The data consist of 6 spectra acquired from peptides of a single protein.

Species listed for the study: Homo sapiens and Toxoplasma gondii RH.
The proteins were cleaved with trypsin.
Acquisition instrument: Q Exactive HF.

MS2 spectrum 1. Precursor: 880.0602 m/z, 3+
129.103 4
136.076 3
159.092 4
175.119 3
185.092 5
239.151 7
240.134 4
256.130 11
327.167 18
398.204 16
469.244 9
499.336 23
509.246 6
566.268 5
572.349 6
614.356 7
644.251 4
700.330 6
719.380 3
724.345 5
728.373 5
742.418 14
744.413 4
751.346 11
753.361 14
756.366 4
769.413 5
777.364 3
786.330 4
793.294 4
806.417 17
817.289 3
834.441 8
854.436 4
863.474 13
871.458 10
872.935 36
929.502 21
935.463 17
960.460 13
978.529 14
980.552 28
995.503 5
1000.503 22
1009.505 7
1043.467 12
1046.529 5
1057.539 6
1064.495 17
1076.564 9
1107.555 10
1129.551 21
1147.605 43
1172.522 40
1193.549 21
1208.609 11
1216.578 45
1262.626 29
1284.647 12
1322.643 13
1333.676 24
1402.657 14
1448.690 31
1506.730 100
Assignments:
175.119  y1 +R
572.349  y5
719.380  y6 +M[Oxidation]
806.417  y7 +S
935.463  y8 +E
1064.495  y9 +E
1193.549  y10 +E
509.246  b6
566.268  b7 +G
1043.467  b10 +WQY
1172.522  b11 +E
742.418  y7-CH4SO
871.458  y8-CH4SO
1000.503  y9-CH4SO
1129.551  y10-CH4SO
1216.578  y11-CH4SO
1402.657  y12-CH4SO
136.076  immonium Y
159.092  immonium W
Peptide matches:
#1 GGHGSIGWQYEWSEEESM[Oxidation]GNILR: very strong

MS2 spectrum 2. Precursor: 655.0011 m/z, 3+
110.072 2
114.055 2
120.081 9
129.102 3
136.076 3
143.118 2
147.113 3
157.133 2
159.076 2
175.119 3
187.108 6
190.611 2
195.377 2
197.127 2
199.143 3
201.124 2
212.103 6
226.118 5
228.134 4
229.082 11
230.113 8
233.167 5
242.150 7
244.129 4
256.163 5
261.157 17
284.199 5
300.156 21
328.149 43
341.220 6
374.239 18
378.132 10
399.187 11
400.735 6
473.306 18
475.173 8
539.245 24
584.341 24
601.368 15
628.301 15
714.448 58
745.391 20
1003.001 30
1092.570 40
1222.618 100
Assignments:
147.113  y1 +K
261.157  y2 +N
374.239  y3 +L
473.306  y4 +V
601.368  y5 +Q
714.448  y6 +L
1222.618  y10
114.055  b1 +[Acetyl]-A
229.082  b2 +D
328.149  b3 +V
399.187  b4 +A
628.301  b7 +SAA
129.102  y1-H2O
244.129  y2-NH3
584.341  y5-NH3
539.245  b6-H2O
300.156  a3
159.076  AS internal
212.103  ASA-H2O internal
228.134  QV internal
230.113  ASA internal
242.150  LQ internal
256.163  AAL internal
341.220  LQV internal
378.132  DDF internal
120.081  immonium F
Peptide matches:
#1 [Acetyl]-ADVASAALMDDFLQVLNK: very strong

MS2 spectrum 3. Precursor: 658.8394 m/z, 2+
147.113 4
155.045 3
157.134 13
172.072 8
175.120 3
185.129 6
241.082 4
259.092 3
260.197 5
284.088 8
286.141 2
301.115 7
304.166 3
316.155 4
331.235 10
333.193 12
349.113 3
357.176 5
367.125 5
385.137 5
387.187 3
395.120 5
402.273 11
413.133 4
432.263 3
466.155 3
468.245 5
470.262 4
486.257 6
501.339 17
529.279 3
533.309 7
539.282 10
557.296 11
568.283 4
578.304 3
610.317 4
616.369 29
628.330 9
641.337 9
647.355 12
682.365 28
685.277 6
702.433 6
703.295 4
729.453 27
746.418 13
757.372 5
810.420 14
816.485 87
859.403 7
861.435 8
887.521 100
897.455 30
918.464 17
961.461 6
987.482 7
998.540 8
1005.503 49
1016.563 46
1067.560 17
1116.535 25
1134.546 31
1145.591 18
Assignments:
147.113  y1 +K
260.197  y2 +I
331.235  y3 +A
402.273  y4 +A
501.339  y5 +V
616.369  y6 +D
729.453  y7 +L
816.485  y8 +S
887.521  y9 +A
1016.563  y10 +E
172.072  b2 +GN
301.115  b3 +E
155.045  b2-NH3
284.088  b3-NH3
413.133  b4-NH3
157.134  AI-CO internal
185.129  AI internal
241.082  EE-H2O internal
259.092  EE internal
286.141  DVA internal
357.176  DVAA internal
387.187  ASLD internal
Peptide matches:
#1 GNEEASLDVAAIK: very strong

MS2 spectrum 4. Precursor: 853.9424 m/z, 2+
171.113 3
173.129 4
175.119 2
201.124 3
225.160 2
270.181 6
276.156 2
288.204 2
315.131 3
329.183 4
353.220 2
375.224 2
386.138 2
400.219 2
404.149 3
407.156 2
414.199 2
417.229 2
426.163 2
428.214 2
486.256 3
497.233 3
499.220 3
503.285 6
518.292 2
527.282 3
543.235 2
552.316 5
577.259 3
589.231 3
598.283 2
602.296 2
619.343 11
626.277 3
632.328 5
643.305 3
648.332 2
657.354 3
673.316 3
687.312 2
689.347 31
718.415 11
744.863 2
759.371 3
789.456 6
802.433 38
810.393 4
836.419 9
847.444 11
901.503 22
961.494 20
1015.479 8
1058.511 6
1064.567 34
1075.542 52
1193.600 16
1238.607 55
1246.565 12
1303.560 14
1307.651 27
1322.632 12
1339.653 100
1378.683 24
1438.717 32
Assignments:
276.156  y2 +EK
375.224  y3 +V
503.285  y4 +Q
632.328  y5 +E
689.347  y6 +G
802.433  y7 +L
901.503  y8 +V
1064.567  y9 +Y
1193.600  y10 +E
1307.651  y11 +N
1378.683  y12 +A
201.124  b2 +SL
329.183  b3 +Q
400.219  b4 +A
643.305  b6 +NE
1075.542  b10
486.256  y4-NH3
744.863  y13-H2O²⁺
497.233  b5-NH3
626.277  b6-NH3
1058.511  b10-NH3
173.129  a2
315.131  ANE internal
407.156  NEY internal
414.199  GEQV internal
428.214  LGEQ internal
Peptide matches:
#1 SLQANEYVLGEQVEK: strong
Another precursor seems to contribute: VAVVTYNNEVTTEIR (2+, m/z 854.45): b2 171.113, y1 175.119, b3 270.181, y2 288.204, y4 518.292, y5 619.343, y6 718.415, y8 961.494, y10 1238.607, y11 1339.653, y12 1438.717

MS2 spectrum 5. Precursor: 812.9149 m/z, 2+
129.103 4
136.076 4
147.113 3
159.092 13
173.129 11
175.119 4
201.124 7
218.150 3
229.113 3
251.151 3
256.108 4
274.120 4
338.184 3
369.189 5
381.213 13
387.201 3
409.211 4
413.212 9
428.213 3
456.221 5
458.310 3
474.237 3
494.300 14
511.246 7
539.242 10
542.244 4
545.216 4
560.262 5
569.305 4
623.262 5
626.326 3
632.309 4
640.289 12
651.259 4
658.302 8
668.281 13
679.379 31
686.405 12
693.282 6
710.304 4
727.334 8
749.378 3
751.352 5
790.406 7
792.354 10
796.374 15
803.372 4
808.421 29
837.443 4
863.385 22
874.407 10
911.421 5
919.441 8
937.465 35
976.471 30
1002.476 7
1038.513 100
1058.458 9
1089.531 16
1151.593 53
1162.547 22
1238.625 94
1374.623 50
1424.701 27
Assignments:
147.113  y1 +K
218.150  y2 +A
381.213  y3 +Y
494.300  y4 +L
679.379  y6 +GQ
808.421  y7 +E
937.465  y8 +E
1038.513  y9 +T
1151.593  y10 +L
1238.625  y11 +S
1424.701  y12 +W
201.124  b2 +TV
387.201  b3 +W
474.237  b4 +S
129.103  y1-H2O
790.406  y7-H2O
511.246  y9-NH3²⁺
369.189  b3-H2O
456.221  b4-H2O
569.305  b5-H2O
173.129  a2
256.108  WS-H2O internal
274.120  WS internal
428.213  EGQL internal
136.076  immonium Y
159.092  immonium W
Peptide matches:
#1 TVWSLTEEGQLYAK: very strong

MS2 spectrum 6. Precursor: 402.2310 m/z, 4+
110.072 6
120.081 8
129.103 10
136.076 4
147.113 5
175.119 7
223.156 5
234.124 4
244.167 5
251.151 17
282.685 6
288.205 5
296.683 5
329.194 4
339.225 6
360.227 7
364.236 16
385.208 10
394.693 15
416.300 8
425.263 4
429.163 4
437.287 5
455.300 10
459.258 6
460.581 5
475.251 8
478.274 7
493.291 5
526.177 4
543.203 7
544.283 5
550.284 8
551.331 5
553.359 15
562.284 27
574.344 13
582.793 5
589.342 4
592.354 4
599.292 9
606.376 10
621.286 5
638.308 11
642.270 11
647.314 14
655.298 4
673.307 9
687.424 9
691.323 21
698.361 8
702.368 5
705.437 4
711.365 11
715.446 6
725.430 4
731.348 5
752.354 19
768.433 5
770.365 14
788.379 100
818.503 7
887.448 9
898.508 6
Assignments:
147.113  y1 +K
360.227  y3 +NV
475.251  y4 +D
562.284  y5 +S
691.323  y6 +E
788.379  y7 +P
394.693  y7²⁺
887.448  y8 +V
460.581  y12³⁺
364.236  b3 +LLH
129.103  y1-H2O
770.365  y7-H2O
223.156  LH-CO internal
251.151  LH internal
429.163  PESD internal
455.300  INKV internal
478.274  LHIN internal
493.291  HINK internal
543.203  PESDN internal
642.270  PESDNV internal
110.072  immonium H
Peptide matches:
#1 LLHINKVPESDNVK: very strong

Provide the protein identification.
phenylalanine--tRNA ligase (BN1205_062610, B9PWD9, Toxoplasma gondii).

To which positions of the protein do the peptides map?
ADVASAALMDDFLQVLNK (2-19), SLQANEYVLGEQVEK (54-68), TVWSLTEEGQLYAK (69-82), GNEEASLDVAAIK (98-110), LLHINKVPESDNVK (138-151), GGHGSIGWQYEWSEEESMGNILR (337-359).

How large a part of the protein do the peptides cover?
18% coverage, from 97 of 525 residues.